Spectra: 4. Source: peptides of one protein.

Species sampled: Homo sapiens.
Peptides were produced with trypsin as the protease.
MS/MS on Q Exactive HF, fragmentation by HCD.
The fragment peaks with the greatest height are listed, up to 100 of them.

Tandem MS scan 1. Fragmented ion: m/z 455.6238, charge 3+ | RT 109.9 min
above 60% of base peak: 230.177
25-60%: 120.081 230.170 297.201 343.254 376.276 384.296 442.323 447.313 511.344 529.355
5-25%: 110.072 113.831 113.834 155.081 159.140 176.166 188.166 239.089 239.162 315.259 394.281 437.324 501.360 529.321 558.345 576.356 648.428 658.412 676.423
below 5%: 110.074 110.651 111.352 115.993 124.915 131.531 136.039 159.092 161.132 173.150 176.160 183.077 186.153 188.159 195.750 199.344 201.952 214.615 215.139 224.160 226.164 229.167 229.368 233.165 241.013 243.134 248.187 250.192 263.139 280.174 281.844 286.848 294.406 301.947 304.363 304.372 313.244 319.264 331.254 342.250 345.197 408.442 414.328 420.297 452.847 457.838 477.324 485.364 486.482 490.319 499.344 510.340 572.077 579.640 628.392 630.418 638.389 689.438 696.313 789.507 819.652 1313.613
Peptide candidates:
#1 (tmt)-LVSFLEAK(tmt): 99%
Ions assigned: 120.081 (Imm-F), 215.139 (internal-LE-CO), 224.160 (y2²⁺), 230.170 (whole tag), 243.134 (internal-LE), 315.259 (a1), 343.254 (b1), 376.276 (y1), 414.328 (a2), 442.323 (b2), 447.313 (y2), 501.360 (a3), 511.344 (b3-H2O), 529.355 (b3), 558.345 (y3-H2O), 576.356 (y3), 648.428 (a4), 658.412 (b4-H2O), 676.423 (b4), 689.438 (y4), 789.507 (b5)

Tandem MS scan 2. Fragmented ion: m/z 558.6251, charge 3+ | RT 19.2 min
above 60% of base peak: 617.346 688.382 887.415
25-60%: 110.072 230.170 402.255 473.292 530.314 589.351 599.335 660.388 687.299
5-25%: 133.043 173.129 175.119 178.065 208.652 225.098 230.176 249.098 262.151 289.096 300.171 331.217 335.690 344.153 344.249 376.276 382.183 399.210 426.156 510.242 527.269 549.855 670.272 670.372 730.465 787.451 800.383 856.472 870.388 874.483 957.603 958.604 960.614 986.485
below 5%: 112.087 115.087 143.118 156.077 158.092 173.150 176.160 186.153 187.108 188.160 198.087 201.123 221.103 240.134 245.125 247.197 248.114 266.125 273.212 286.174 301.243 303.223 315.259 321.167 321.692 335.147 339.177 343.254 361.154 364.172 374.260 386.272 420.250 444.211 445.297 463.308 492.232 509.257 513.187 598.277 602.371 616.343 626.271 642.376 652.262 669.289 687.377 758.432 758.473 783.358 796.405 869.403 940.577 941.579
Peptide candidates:
#1 (tmt)-TAAGSAVSIC(cam)QHSR: 99%
Ions assigned: 110.072 (Imm-H), 112.087 (Imm-R-NH3), 133.043 (Imm-C(cam)), 158.092 (y1-NH3), 173.129 (internal-SI-CO), 175.119 (y1), 187.108 (internal-VS), 201.123 (internal-SI), 225.098 (internal-HS), 230.170 (whole tag), 245.125 (y2-NH3), 262.151 (y2), 266.125 (internal-QH), 289.096 (internal-C(cam)Q), 303.223 (a1), 331.217 (b1), 335.147 (y5-H2O²⁺), 344.153 (y5²⁺), 361.154 (internal-SIC(cam)), 374.260 (a2), 382.183 (y3-NH3), 399.210 (y3), 402.255 (b2), 426.156 (internal-C(cam)QH), 444.211 (y7²⁺), 445.297 (a3), 473.292 (b3), 509.257 (y4-H2O), 510.242 (y4-NH3), 513.187 (internal-C(cam)QHS), 527.269 (y4), 530.314 (b4), 589.351 (a5), 599.335 (b5-H2O), 617.346 (b5), 660.388 (a6), 669.289 (y5-H2O), 670.272 (y5-NH3), 670.372 (b6-H2O), 687.299 (y5), 688.382 (b6), 783.358 (y6-NH3), 787.451 (b7), 800.383 (y6), 856.472 (b8-H2O), 869.403 (y7-H2O), 870.388 (y7-NH3), 874.483 (b8), 887.415 (y7), 986.485 (y8)

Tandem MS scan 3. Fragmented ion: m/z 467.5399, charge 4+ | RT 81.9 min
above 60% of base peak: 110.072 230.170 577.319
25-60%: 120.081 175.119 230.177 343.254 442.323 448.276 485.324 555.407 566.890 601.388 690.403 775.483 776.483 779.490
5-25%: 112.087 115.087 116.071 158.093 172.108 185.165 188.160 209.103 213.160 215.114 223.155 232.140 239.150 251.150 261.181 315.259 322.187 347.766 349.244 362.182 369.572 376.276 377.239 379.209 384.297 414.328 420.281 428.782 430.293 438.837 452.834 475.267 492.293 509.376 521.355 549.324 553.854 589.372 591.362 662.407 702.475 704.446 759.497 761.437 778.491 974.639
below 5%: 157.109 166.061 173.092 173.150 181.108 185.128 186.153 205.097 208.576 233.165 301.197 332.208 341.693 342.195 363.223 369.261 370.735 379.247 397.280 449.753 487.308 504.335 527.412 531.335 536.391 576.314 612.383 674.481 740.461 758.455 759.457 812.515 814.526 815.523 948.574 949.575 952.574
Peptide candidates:
#1 (tmt)-FAELAHLVRPQK(tmt): 99%
Ions assigned: 110.072 (Imm-H), 112.087 (Imm-R-NH3), 120.081 (Imm-F), 230.170 (whole tag), 301.197 (y3²⁺), 322.187 (internal-LAH), 349.244 (a1), 369.261 (internal-LVR), 369.572 (y7³⁺), 370.735 (y4-NH3²⁺), 376.276 (y1), 377.239 (b1), 379.247 (y4²⁺), 420.281 (a2), 428.782 (y5²⁺), 448.276 (b2), 449.753 (b6²⁺), 485.324 (y6²⁺), 487.308 (y2-NH3), 504.335 (y2), 549.324 (a3), 553.854 (y7²⁺), 577.319 (b3), 589.372 (y8²⁺), 601.388 (y3), 662.407 (a4), 690.403 (b4), 740.461 (y4-NH3), 761.437 (b5)

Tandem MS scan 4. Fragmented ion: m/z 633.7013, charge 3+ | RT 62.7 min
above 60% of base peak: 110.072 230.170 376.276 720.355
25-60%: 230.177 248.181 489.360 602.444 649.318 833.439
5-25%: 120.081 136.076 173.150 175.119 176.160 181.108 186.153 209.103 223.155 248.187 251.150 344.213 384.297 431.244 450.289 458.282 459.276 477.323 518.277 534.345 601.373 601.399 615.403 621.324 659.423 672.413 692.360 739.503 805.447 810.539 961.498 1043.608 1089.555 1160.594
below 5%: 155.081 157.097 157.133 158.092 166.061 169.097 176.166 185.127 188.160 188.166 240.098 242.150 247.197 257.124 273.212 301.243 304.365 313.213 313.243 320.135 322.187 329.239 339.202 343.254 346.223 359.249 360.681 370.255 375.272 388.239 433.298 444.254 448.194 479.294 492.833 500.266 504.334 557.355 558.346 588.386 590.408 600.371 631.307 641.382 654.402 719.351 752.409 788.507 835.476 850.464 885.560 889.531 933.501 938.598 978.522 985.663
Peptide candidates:
#1 (tmt)-NSSMALQQAHLLK(tmt): 99%
Ions assigned: 110.072 (Imm-H), 157.133 (internal-AL-CO), 181.108 (internal-AH-CO), 185.127 (internal-AL), 209.103 (internal-AH), 223.155 (internal-HL-CO), 230.170 (whole tag), 242.150 (internal-LQ), 251.150 (internal-HL), 257.124 (internal-QQ), 322.187 (internal-AHL), 344.213 (b1), 359.249 (y1-NH3), 370.255 (y4²⁺), 376.276 (y1), 431.244 (b2), 489.360 (y2), 500.266 (b3-H2O), 518.277 (b3), 602.444 (y3), 621.324 (a4), 631.307 (b4-H2O), 649.318 (b4), 692.360 (a5), 720.355 (b5), 739.503 (y4), 805.447 (a6), 810.539 (y5), 833.439 (b6), 933.501 (a7), 938.598 (y6), 961.498 (b7), 1089.555 (b8), 1160.594 (b9)

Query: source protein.
Huntingtin (HTT, P42858).